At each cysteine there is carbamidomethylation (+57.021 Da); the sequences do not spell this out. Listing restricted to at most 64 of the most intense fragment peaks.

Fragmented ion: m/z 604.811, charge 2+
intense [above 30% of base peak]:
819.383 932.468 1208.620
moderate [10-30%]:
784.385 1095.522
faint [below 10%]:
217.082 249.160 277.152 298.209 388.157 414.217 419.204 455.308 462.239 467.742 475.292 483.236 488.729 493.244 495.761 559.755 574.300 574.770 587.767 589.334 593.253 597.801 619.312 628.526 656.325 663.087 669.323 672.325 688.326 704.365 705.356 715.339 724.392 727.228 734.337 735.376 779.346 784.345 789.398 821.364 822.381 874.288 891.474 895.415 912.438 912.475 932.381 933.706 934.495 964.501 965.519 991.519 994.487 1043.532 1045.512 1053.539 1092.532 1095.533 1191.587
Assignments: {"475.292": "y3 +NK(hib)K", "589.334": "y4 +N", "704.365": "y5 +D", "819.383": "y6 +D", "932.468": "y7 +I", "1095.533": "y8 +Y", "277.152": "b2 +IY", "734.337": "b6", "249.160": "a2", "1208.620": "precursor"}
Peptide call: IYIDDNNK(hib)K, medium; alternatively IYIDDNNKK(hib), very low
Source protein: Phosphatidylinositol 5-phosphate 4-kinase type-2 alpha (Pip4k2a, O70172) | Position in protein: 245-253 | Taxon: Mus musculus | Measured neutral mass: 1207.607 Da

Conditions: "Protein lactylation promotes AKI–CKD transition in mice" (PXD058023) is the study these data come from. Species of origin: Mus musculus. Recorded for this sample: material: kidney. Protease for the digest: trypsin. The measurements were made on timsTOF Pro. Note that fragments of known charge are reported as if singly charged.